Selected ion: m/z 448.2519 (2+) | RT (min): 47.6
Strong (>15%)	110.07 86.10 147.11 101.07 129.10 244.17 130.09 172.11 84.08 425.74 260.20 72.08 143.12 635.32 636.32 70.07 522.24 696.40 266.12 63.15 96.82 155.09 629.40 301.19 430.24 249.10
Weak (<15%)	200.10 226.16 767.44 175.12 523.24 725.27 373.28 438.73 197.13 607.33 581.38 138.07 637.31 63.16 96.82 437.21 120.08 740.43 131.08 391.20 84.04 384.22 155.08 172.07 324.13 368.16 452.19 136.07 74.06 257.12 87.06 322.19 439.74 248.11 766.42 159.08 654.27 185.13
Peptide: (+57.02)-AADHALLK [probable]
Mods: carbamidomethylation on the N-terminus
Molecular formula: C39H66N12O12
Bond coverage: 7 of 7
Measured neutral mass: 894.489 Da
Assigned peaks: 84.08 -> imm. K-NH3, 86.10 -> imm. L/I, 101.07 -> a1, 110.07 -> imm. H, 129.10 -> y1-H2O, 130.09 -> y1-NH3, 147.11 -> y1, 172.11 -> a2, 185.13 -> AL internal, 200.10 -> b2, 260.20 -> y2, 322.19 -> HAL internal, 324.13 -> ADH internal, 373.28 -> y3, 384.22 -> y7²⁺, 437.21 -> DHAL internal, 439.74 -> prec-NH3²⁺, 452.19 -> b4, 581.38 -> y5, 636.32 -> b6, 696.40 -> y6, 767.44 -> y7

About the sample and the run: Sample details: organism: Synechococcus; treatment: cyanophage infection. Cleavage enzyme: trypsin. Instrument: Q Exactive (fragmentation by HCD).